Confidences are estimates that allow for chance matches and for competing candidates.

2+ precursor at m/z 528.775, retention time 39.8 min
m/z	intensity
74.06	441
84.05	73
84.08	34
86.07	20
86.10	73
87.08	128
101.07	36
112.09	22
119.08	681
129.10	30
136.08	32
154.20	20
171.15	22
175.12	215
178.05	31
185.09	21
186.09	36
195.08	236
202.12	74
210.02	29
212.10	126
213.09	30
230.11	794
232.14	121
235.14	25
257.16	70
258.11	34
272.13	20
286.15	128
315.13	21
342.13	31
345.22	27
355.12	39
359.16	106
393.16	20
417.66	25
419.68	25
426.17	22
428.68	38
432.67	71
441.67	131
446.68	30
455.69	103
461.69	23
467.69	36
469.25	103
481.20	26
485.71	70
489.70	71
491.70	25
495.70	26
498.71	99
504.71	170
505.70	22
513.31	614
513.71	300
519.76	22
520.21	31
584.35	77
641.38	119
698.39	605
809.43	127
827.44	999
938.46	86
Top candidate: TQEGGAPAIGR
Certainty: secure
Calculated mass: 1055.5360 Da
Bonds covered: 7 of 10
Protein match: Probable non-ribosomal peptide synthetase (PA2402, Q9I179)
Residues: 2292-2302
Neutral mass: 1055.535 Da
Stretches of unproven order: T1-Q2, P7-A8
Identified fragments: a_1 (74.06), imm. E-H2O (84.05), imm. L/I (86.10), imm. Q (101.07), imm. R-NH3 (112.09), y_1 (175.12), internal GGA (186.09), a_2 (202.12), b_2-H2O (212.10), b_2-NH3 (213.09), b_2 (230.11), y_2 (232.14), y_5²⁺ (257.16), internal QE (258.11), b_3-NH3 (342.13), y_3 (345.22), b_3 (359.16), y_10-H2O²⁺ (469.25), y_5 (513.31), y_6 (584.35), y_8 (698.39), y_9-H2O (809.43), y_9 (827.44), y_10-NH3 (938.46)

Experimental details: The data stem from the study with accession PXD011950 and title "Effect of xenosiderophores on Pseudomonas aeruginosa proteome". Species sampled: Pseudomonas aeruginosa PAO1. Recorded for this sample: strain: PAO1; material: cell lysate; medium: iron-starvation medium. Enzyme used for proteolysis: trypsin. The instrument used was Q Exactive.